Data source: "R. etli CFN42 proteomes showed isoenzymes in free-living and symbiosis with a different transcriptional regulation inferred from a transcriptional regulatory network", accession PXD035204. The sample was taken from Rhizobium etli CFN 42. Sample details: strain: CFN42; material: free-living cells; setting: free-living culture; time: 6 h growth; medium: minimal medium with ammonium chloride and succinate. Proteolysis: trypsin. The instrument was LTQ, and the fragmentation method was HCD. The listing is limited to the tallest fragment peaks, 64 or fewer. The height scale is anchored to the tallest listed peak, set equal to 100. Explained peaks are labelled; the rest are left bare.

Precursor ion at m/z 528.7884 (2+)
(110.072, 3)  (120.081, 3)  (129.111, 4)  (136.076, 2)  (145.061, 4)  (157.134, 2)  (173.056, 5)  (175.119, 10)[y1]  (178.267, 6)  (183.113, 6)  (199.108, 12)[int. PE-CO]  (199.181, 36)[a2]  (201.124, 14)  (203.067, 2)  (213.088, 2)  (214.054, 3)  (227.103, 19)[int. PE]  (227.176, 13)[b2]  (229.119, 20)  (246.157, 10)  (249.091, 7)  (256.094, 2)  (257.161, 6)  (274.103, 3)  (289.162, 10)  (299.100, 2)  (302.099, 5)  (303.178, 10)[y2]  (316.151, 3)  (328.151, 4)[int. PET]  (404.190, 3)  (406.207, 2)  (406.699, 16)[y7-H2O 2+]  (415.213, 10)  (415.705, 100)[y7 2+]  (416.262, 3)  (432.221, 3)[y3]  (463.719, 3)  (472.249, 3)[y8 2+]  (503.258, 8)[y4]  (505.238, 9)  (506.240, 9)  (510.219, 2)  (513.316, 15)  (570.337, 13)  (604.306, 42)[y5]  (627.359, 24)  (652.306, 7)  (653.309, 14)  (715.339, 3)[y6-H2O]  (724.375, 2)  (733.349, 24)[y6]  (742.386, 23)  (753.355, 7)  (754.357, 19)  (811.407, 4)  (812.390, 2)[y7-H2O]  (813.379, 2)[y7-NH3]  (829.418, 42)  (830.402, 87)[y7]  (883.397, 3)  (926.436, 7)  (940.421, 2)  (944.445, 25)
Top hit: ILPETAEQR (firm, 99%)
Mods: none
Elemental formula: C45H77N13O16
Matched intensity: 51%
Backbone bonds with an ion: 8 of 8
Protein match: Hypothetical conserved protein (RHE_CH02327, Q2K7S9)
Protein positions: 93-101
Measured neutral mass: 1055.562 Da
Stretches of unproven order: none